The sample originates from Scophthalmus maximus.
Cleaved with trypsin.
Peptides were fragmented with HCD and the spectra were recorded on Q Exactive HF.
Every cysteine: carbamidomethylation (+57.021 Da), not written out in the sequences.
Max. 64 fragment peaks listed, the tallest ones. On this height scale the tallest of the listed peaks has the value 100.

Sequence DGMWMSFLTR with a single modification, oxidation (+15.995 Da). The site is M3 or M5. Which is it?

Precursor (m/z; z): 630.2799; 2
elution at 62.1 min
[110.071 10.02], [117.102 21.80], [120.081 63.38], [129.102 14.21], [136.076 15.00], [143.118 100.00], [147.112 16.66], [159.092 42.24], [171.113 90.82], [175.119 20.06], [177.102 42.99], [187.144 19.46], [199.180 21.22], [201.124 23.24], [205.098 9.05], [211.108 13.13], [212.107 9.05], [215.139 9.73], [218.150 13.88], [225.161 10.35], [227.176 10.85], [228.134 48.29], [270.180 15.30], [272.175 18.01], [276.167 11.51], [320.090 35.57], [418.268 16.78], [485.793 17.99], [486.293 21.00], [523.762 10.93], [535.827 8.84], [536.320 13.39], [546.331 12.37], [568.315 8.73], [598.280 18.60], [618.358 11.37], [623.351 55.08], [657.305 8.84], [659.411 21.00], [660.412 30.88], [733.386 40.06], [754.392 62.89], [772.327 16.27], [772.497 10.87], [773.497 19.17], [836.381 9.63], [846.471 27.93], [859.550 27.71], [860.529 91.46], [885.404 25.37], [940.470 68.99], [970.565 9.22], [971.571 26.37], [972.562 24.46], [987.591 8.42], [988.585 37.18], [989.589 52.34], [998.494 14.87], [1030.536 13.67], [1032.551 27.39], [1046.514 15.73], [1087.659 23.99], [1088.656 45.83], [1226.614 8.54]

The site is M3, and the peptide is written DGM(+15.99)WMSFLTR. b3 at 320.090, y6 at 754.392 and y7 at 940.470 can be matched with the modification on M3, but not with it on M5.

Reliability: confident, 99%
Labelled peaks:
y7	940.470
F immonium	120.081
y6	754.392
y5	623.351
W immonium	159.092
b3	320.090
y1	175.119
parent-CH4SO^2+	598.280
y4	536.320
y2	276.167
Probable second peptide in the scan: AVVQSLLQSLAK, charge 2, m/z 628.88; its peaks: y1 147.112, b2 171.113, y2 218.150, b3 270.180, y4 418.268, y6 659.411, y7 772.497, y9 987.591